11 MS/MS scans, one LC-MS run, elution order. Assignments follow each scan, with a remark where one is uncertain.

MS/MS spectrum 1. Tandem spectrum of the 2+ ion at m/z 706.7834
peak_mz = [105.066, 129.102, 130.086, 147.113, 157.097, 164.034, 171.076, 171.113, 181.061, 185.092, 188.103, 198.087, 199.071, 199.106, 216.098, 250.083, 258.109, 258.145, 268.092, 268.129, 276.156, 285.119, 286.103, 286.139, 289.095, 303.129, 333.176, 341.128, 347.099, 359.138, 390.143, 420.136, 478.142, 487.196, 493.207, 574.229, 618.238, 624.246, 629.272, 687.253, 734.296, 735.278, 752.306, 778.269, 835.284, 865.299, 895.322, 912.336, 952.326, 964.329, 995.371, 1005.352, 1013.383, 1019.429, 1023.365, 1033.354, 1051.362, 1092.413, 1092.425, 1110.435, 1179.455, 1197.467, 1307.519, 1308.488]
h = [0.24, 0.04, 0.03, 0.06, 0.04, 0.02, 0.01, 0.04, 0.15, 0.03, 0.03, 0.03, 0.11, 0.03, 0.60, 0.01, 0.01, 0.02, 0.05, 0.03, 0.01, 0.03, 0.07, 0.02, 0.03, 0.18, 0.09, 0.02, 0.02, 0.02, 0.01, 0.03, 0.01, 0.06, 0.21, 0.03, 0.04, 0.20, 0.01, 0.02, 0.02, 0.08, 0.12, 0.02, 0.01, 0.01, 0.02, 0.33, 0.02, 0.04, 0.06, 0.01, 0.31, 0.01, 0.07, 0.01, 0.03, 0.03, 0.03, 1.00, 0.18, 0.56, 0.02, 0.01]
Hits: {"SQSPTC[+57.0215]QMC[+57.0215]GEK": 0.99}
Modified residues: carbamidomethylation on C6 and carbamidomethylation on C9 | Precursor mass error: -0.5 ppm | Order not fixed by the main ion series: S1-Q2
What each peak is:
mz,ion
147.113,y1+
276.156,y2+
333.176,y3+
493.207,y4+
624.246,y5+
752.306,y6+
912.336,y7+
1013.383,y8+
1110.435,y9+
1197.467,y10+
216.098,b2+
303.129,b3+
129.102,y1-H2O+
130.086,y1-NH3+
258.145,y2-H2O+
734.296,y6-H2O+
735.278,y6-NH3+
995.371,y8-H2O+
1092.425,y9-H2O+
1179.455,y10-H2O+
1307.519,y11-H2O+
1308.488,y11-NH3+
198.087,b2-H2O+
199.071,b2-NH3+
285.119,b3-H2O+
286.103,b3-NH3+
188.103,a2+
157.097,internal SP-CO
171.113,internal PT-CO
185.092,internal SP
199.106,internal PT
268.129,internal SPT-H2O
286.139,internal SPT
289.095,internal C[+57.0215]Q
341.128,internal PTC[+57.0215]-H2O
347.099,internal C[+57.0215]GE
359.138,internal PTC[+57.0215]
390.143,internal TC[+57.0215]Q
420.136,internal C[+57.0215]QM
478.142,internal MC[+57.0215]GE
487.196,internal PTC[+57.0215]Q
618.238,internal PTC[+57.0215]QM
778.269,internal PTC[+57.0215]QMC[+57.0215]

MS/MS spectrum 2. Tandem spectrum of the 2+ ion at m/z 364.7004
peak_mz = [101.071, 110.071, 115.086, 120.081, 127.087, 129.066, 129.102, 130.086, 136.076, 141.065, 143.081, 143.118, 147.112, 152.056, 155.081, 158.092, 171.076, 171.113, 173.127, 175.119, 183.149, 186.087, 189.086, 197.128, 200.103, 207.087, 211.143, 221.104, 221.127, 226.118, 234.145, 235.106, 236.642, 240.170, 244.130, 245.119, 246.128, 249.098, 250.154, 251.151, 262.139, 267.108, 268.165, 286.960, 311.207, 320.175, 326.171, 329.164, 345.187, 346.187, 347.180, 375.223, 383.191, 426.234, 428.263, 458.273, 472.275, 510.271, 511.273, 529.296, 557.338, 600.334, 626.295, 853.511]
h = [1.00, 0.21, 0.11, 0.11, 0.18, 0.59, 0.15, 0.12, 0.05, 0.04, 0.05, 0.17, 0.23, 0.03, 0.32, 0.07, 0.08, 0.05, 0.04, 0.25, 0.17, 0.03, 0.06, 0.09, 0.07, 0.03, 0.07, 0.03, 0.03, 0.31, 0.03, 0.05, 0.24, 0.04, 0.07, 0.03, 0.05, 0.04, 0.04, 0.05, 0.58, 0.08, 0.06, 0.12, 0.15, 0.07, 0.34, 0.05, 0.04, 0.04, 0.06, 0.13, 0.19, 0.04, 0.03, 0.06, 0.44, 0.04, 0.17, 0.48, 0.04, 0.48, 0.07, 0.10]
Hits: {"GAAGPLDK": 0.99}
Modified residues: none | Precursor mass error: -0.3 ppm | Order not fixed by the main ion series: G1-A2
What each peak is:
mz,ion
147.112,y1+
262.139,y2+
375.223,y3+
472.275,y4+
236.642,y4++
529.296,y5+
600.334,y6+
129.066,b2+
200.103,b3+
129.102,y1-H2O+
130.086,y1-NH3+
244.130,y2-H2O+
101.071,a2+
115.086,internal AA-CO
127.087,internal GP-CO
143.081,internal AA
155.081,internal GP
183.149,internal PL-CO
211.143,internal PL
226.118,internal AGP
268.165,internal GPL
326.171,internal PLD
383.191,internal GPLD

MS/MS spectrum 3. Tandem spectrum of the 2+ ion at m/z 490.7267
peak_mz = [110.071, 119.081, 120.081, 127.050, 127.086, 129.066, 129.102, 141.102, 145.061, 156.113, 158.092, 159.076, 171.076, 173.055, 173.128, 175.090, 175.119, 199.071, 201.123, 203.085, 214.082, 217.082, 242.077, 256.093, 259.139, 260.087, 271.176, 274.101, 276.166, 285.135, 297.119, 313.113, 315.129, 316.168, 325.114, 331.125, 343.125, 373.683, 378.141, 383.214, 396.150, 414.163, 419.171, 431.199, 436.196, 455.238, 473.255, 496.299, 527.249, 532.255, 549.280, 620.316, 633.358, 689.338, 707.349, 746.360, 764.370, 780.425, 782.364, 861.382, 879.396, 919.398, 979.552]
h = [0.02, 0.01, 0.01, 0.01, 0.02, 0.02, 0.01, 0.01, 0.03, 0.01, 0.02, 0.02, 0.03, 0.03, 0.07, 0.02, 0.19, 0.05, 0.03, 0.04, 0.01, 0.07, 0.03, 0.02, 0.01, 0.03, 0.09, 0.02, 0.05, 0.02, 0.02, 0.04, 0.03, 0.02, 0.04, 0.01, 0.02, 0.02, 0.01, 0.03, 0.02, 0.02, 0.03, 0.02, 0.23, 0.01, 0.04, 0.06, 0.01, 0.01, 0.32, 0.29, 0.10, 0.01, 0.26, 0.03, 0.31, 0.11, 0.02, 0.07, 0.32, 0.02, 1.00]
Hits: {"TDGC[+57.0215]TGKNK": 0.90}
Modified residues: carbamidomethylation on C4 | Precursor mass error: -0.5 ppm | Order not fixed by the main ion series: C4-K9
What each peak is:
mz,ion
707.349,y6+
764.370,y7+
879.396,y8+
217.082,b2+
274.101,b3+
129.102,y1-H2O+
689.338,y6-H2O+
746.360,y7-H2O+
373.683,y7-H2O++
861.382,y8-H2O+
431.199,y8-H2O++
199.071,b2-H2O+
256.093,b3-H2O+

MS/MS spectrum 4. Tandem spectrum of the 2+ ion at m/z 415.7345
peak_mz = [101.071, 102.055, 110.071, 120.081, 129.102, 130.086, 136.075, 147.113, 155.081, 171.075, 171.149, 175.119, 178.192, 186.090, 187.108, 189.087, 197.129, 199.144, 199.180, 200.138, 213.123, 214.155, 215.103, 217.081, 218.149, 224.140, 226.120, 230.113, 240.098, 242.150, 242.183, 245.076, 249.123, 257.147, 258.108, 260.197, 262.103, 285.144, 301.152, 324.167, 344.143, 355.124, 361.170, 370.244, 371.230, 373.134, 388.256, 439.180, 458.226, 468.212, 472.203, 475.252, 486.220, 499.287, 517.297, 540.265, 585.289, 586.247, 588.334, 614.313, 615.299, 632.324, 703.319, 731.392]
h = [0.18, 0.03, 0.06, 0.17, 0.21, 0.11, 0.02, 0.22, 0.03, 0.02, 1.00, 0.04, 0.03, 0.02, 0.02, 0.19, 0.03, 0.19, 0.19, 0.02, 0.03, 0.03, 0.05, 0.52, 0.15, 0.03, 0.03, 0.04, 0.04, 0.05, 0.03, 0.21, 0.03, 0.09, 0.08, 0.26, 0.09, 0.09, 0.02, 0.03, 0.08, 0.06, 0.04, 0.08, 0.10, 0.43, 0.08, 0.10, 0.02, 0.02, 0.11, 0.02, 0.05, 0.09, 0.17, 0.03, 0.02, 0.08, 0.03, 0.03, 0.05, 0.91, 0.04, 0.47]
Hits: {"VVDEQLK": 0.99}
Modified residues: none | Precursor mass error: -0.1 ppm | Order not fixed by the main ion series: none
What each peak is:
mz,ion
147.113,y1+
260.197,y2+
388.256,y3+
517.297,y4+
632.324,y5+
731.392,y6+
199.144,b2+
129.102,y1-H2O+
130.086,y1-NH3+
370.244,y3-H2O+
371.230,y3-NH3+
499.287,y4-H2O+
614.313,y5-H2O+
615.299,y5-NH3+
171.149,a2+
187.108,internal VD-CO
214.155,internal QL-CO
215.103,internal VD
217.081,internal DE-CO
230.113,internal EQ-CO
240.098,internal EQ-H2O
242.150,internal QL
245.076,internal DE
258.108,internal EQ
344.143,internal VDE
355.124,internal DEQ-H2O
373.134,internal DEQ
472.203,internal VDEQ
486.220,internal DEQL
101.071,imm(Q)
102.055,imm(E)

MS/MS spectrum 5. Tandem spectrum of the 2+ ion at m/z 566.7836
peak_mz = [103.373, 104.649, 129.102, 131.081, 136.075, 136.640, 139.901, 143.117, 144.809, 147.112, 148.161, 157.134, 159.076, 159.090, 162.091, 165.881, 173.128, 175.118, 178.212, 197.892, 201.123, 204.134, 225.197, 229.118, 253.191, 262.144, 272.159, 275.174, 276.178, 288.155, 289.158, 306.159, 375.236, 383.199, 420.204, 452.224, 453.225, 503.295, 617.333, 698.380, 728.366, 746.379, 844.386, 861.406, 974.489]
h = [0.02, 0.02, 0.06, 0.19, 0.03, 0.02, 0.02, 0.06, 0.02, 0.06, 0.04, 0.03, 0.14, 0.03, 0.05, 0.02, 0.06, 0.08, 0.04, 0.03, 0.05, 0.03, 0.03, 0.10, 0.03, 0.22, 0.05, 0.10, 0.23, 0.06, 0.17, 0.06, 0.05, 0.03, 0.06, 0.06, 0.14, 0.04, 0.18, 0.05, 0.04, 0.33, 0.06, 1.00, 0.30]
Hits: {"SAIDENQLSR": 0.99}
Modified residues: none | Precursor mass error: +0.6 ppm | Order not fixed by the main ion series: S1-A2, L8-S9
What each peak is:
mz,ion
175.118,y1+
375.236,y3+
503.295,y4+
617.333,y5+
746.379,y6+
861.406,y7+
974.489,y8+
159.076,b2+
272.159,b3+
728.366,y6-H2O+
844.386,y7-NH3+
131.081,a2+
173.128,internal LS-CO
201.123,internal LS
229.118,internal ID

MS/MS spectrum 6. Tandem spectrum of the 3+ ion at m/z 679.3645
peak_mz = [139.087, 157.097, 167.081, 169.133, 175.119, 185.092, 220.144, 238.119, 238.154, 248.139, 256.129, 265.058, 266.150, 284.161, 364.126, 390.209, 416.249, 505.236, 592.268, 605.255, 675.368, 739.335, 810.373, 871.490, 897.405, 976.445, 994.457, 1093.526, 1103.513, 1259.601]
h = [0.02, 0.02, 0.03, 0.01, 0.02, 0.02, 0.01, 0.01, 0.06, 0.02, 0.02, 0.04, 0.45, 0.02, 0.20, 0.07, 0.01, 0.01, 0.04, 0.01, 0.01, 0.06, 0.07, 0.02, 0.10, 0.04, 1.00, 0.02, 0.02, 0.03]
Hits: {"IFLHDASAAAPAPVSTAPATK": 0.60}
What each peak is:
mz,ion
416.249,y4+
675.368,y7+
871.490,y9+

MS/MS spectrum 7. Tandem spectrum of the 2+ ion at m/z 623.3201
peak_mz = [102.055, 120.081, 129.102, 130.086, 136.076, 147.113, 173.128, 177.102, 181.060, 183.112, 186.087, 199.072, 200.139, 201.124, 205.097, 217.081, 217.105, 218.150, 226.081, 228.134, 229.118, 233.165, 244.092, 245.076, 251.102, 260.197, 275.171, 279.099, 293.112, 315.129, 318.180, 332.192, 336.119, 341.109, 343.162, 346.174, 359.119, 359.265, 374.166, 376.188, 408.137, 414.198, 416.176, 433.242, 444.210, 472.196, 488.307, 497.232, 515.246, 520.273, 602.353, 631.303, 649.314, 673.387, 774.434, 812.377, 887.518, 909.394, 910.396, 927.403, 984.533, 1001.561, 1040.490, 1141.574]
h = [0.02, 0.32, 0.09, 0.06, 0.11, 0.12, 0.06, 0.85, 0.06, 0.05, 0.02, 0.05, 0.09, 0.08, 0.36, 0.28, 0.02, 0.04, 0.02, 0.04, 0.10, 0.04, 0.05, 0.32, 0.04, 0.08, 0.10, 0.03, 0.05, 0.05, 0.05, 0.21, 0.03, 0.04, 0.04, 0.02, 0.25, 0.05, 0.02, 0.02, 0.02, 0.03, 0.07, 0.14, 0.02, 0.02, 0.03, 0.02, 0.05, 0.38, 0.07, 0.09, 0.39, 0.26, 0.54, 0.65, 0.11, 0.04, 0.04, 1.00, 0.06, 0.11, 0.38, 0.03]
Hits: {"DENLTANEVLK": 0.99}
Modified residues: none | Precursor mass error: +0.6 ppm | Order not fixed by the main ion series: D1-E2
What each peak is:
mz,ion
147.113,y1+
260.197,y2+
359.265,y3+
488.307,y4+
602.353,y5+
673.387,y6+
774.434,y7+
887.518,y8+
1001.561,y9+
245.076,b2+
359.119,b3+
129.102,y1-H2O+
130.086,y1-NH3+
984.533,y9-NH3+
341.109,b3-H2O+
217.081,a2+
315.129,internal ANE
343.162,internal NEV
414.198,internal ANEV
416.176,internal TANE
102.055,imm(E)

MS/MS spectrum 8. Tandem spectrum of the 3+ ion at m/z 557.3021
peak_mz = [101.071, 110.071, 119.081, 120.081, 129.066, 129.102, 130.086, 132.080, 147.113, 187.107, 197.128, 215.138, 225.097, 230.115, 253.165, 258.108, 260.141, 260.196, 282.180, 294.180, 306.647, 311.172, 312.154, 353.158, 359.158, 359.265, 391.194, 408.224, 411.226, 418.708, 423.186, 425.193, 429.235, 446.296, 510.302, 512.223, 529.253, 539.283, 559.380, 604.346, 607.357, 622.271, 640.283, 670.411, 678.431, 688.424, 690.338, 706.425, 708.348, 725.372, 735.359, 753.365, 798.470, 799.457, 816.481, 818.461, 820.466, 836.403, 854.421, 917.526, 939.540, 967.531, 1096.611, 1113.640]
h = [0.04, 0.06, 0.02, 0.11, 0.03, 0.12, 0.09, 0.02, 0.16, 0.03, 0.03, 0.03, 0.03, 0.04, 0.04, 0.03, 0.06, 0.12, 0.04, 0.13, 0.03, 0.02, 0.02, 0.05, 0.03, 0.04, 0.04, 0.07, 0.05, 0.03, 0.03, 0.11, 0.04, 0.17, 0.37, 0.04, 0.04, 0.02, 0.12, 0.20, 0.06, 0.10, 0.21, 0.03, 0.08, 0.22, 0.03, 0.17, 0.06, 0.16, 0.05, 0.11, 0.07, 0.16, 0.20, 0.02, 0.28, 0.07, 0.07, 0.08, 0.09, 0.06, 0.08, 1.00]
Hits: {"TWHSQLTQEISVLK": 0.99}
Modified residues: none | Precursor mass error: +0.6 ppm | Order not fixed by the main ion series: T1-H3
What each peak is:
mz,ion
147.113,y1+
260.196,y2+
359.265,y3+
446.296,y4+
559.380,y5+
688.424,y6+
816.481,y7+
917.526,y8+
425.193,b3+
512.223,b4+
640.283,b5+
753.365,b6+
854.421,b7+
129.102,y1-H2O+
130.086,y1-NH3+
215.138,y4-NH3++
670.411,y6-H2O+
798.470,y7-H2O+
799.457,y7-NH3+
622.271,b5-H2O+
735.359,b6-H2O+
836.403,b7-H2O+
418.708,b7-H2O++
260.141,a2+
725.372,a6+
353.158,internal HSQ
359.158,internal TQE
429.235,internal EISV
101.071,imm(Q)
110.071,imm(H)

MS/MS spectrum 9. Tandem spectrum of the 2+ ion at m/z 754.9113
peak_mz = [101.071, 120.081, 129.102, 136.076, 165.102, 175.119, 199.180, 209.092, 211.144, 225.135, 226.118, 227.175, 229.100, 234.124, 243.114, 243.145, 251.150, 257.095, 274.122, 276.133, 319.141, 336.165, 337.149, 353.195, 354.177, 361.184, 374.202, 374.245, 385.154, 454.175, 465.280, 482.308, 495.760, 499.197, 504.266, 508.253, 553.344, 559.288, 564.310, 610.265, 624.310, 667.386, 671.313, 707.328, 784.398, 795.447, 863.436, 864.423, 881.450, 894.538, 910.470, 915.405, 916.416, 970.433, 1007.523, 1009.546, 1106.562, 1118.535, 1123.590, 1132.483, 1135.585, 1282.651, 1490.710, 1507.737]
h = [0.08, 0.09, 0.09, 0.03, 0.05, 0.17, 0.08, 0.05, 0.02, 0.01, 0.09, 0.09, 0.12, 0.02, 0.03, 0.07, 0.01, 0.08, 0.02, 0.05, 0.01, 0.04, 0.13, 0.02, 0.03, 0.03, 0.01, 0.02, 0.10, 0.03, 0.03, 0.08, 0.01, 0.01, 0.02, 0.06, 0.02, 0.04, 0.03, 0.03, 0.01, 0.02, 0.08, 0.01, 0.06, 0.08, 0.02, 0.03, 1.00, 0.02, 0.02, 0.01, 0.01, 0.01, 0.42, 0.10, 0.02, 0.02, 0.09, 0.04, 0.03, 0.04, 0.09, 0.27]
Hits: {"LLFQPDQNAPPIR": 0.99}
Modified residues: none | Precursor mass error: -4.4 ppm | Order not fixed by the main ion series: P10-I12
What each peak is:
mz,ion
175.119,y1+
482.308,y4+
553.344,y5+
667.386,y6+
795.447,y7+
910.470,y8+
1007.523,y9+
504.266,y9++
1135.585,y10+
1282.651,y11+
227.175,b2+
374.245,b3+
465.280,y4-NH3+
559.288,y10-H2O++
1106.562,b10-H2O+
199.180,a2+
101.071,imm(Q)
120.081,imm(F)

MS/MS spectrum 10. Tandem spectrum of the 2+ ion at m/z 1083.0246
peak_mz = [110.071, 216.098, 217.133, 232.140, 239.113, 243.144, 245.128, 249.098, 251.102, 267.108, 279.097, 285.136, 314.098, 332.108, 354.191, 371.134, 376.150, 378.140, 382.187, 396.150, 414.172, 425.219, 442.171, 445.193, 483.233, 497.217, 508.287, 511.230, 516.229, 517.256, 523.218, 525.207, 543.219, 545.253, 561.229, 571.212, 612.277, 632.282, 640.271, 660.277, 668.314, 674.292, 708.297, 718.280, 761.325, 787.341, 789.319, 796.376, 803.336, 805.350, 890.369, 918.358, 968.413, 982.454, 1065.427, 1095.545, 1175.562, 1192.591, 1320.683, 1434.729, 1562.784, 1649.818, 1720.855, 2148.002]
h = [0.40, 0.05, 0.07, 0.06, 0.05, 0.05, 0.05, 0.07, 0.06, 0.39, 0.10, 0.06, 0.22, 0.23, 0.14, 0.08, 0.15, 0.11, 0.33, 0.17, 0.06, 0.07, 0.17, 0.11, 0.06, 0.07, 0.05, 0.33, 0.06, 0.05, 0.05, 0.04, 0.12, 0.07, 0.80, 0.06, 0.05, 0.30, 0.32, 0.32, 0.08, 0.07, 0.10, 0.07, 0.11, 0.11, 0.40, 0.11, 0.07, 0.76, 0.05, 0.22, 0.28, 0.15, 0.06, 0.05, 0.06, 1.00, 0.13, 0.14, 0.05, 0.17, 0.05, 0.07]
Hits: {"DSELASQNKPLWQC[+57.0215]YLGR": 0.99}
Modified residues: carbamidomethylation on C14 | Precursor mass error: -1.1 ppm | Order not fixed by the main ion series: D1-E3, Y15-L16, G17-R18
What each peak is:
mz,ion
232.140,y2+
508.287,y4+
668.314,y5+
796.376,y6+
982.454,y7+
1095.545,y8+
1192.591,y9+
1320.683,y10+
1434.729,y11+
1562.784,y12+
1649.818,y13+
1720.855,y14+
332.108,b3+
445.193,b4+
516.229,b5+
1175.562,y9-NH3+
314.098,b3-H2O+

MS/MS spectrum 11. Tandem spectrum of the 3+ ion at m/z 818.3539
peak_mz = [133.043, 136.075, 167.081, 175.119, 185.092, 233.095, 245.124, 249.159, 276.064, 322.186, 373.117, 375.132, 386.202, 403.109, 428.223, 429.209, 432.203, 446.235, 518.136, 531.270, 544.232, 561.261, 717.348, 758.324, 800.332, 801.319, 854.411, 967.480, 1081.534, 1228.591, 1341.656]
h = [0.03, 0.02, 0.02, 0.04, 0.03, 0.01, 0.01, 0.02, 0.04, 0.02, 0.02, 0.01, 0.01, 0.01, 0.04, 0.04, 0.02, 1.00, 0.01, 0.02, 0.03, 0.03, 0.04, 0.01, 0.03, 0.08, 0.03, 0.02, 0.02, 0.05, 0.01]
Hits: {"EMC[+57.0215]DVC[+57.0215]DTTIFNLHWVC[+57.0215]PR": 0.90}
Modified residues: carbamidomethylation on C3, carbamidomethylation on C6 and carbamidomethylation on C17 | Precursor mass error: -1.4 ppm | Order not fixed by the main ion series: E1-I10, C17-P18
What each peak is:
mz,ion
175.119,y1+
432.203,y3+
531.270,y4+
717.348,y5+
854.411,y6+
967.480,y7+
1081.534,y8+
1228.591,y9+
403.109,b3-H2O+
518.136,b4-H2O+
233.095,a2+
133.043,imm(C(cam))

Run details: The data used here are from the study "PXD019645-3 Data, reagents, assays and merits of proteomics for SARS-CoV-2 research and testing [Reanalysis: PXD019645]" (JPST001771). Sample details: material: cells. The protein sample was treated with trypsin for digestion. For these measurements the instrument was Orbitrap Fusion Lumos.